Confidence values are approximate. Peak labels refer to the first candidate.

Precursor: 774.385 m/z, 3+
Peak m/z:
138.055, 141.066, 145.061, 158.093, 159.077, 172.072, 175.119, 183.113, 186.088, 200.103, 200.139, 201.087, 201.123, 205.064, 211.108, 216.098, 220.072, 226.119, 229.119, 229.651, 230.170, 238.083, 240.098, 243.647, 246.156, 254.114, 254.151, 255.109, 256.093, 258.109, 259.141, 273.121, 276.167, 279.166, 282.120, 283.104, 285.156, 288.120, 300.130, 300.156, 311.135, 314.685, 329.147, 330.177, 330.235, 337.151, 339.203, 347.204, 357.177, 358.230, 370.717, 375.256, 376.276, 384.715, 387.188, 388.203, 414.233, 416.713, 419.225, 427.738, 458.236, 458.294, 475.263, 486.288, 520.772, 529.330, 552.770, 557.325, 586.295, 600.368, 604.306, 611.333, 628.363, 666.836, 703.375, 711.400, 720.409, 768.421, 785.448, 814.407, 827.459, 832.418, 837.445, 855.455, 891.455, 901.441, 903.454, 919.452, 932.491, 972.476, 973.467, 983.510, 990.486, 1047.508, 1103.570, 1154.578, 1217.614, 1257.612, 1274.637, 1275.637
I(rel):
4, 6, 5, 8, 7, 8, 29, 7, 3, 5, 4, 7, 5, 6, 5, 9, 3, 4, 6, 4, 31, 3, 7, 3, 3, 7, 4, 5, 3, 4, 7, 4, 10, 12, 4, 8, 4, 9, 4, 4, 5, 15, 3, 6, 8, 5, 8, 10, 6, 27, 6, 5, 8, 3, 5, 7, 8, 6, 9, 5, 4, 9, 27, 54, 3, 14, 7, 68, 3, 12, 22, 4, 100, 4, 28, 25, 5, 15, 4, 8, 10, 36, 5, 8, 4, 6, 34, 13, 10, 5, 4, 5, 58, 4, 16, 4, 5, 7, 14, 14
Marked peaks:
175.12 → y1 +R
276.17 → y2 +T
347.20 → y3 +A
475.26 → y4 +Q
604.31 → y5 +E
703.38 → y6 +V
416.71 → y7²⁺ +E
903.45 → y8 +A
990.49 → y9 +S
1103.57 → y10 +L
1217.61 → y11 +N
1274.64 → y12 +G
358.23 → b1 +[TMT6plex]-Q
486.29 → b2 +Q
557.33 → b3 +A
628.36 → b4 +A
832.42 → b6 +M[Oxidation]G
919.45 → b7 +S
1047.51 → b8 +Q
158.09 → y1-NH3
259.14 → y2-NH3
330.18 → y3-NH3
458.24 → y4-NH3
586.30 → y5-H2O
972.48 → y9-H2O
973.47 → y9-NH3
1257.61 → y12-NH3
611.33 → b4-NH3
711.40 → b5-CH4SO
768.42 → b6-CH4SO
814.41 → b6-H2O
855.46 → b7-CH4SO
901.44 → b7-H2O
983.51 → b8-CH4SO
1154.58 → b10-CH4SO
330.24 → a1
458.29 → a2
529.33 → a3
600.37 → a4
891.46 → a7
141.07 → SA-H2O internal
145.06 → GS internal
159.08 → SA internal
172.07 → GN internal
183.11 → LS-H2O internal
186.09 → QG internal
200.10 → QA internal
201.09 → AE internal
201.12 → LS internal
205.06 → M[Oxidation]G internal
211.11 → EV-H2O internal
216.10 → SQ internal
229.12 → EV internal
240.10 → EQ-H2O internal
255.11 → GSQ-H2O internal
258.11 → EQ internal
273.12 → GSQ internal
285.16 → GNL internal
288.12 → SAE internal
300.13 → QGN internal
300.16 → AEV internal
311.14 → EQA-H2O internal
329.15 → EQA internal
357.18 → VEQ internal
387.19 → SAEV internal
230.17 → whole tag
1275.64 → y12 isotope
Putative IDs:
1. [TMT6plex]-QQAAM[Oxidation]GSQGNLSAEVEQATR, 0.99
Modifications: a TMT 6/10/11-plex tag on the N-terminus and oxidation on M5 | Formula: C90[13C]4H158N29[15N]O36S | Intensity explained: 82% | Bond coverage: 18 of 19 | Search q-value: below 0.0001 | Source protein: V-type proton ATPase subunit G 2 (Atp6v1g2, Q9WTT4) | Protein's organism: Mus musculus

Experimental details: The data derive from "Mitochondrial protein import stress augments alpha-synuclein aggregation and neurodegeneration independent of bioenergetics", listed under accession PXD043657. The origin of the sample is Mus musculus. Experimental condition: material: spinal cord, Triton X-100 insoluble fraction; extract: 0.5% Triton X-100 insoluble fraction. The digest was prepared with trypsin. The instrument used was Orbitrap Fusion Lumos.